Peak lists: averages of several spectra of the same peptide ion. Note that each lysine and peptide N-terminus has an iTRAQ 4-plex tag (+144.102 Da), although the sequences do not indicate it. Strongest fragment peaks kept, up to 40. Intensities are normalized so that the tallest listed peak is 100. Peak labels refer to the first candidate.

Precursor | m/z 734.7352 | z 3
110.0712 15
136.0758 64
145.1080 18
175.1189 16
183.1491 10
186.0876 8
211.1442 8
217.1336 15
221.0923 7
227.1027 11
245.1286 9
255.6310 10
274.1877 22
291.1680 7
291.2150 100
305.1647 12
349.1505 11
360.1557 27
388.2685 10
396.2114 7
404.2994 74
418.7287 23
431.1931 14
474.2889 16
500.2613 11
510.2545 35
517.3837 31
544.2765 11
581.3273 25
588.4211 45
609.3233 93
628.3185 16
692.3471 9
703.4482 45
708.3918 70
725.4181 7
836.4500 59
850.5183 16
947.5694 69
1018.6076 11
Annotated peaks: 291.2150 y1, 404.2994 y2, 517.3837 y3, 588.4211 y4, 703.4482 y5, 850.5183 y6, 947.5694 y7, 474.2889 y7^2, 1018.6076 y8, 396.2114 b2, 510.2545 b3, 255.6310 b3^2, 609.3233 b4, 305.1647 b4^2, 708.3918 b5, 836.4500 b6, 418.7287 b6^2, 500.2613 b7^2, 628.3185 b10^2, 274.1877 y1-NH3, 581.3273 a4, 186.0876 int. GQ, 217.1336 int. PF-CO, 221.0923 int. YG, 245.1286 int. PF, 349.1505 int. QYG, 360.1557 int. PFD, 431.1931 int. APFD, 544.2765 int. PFDAL, 110.0712 imm. H, 136.0758 imm. Y, 145.1080 intact tag
Leading candidate: HNNVVQYGQAPFDALLK
Assignment confidence: 0.99
Molecular formula: C95[13C]6H156N26[15N]2O27; Explained intensity: 93%; Bonds covered: 14 of 16

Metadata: Sample species: Plasmodium falciparum. Precursor fragmentation: HCD.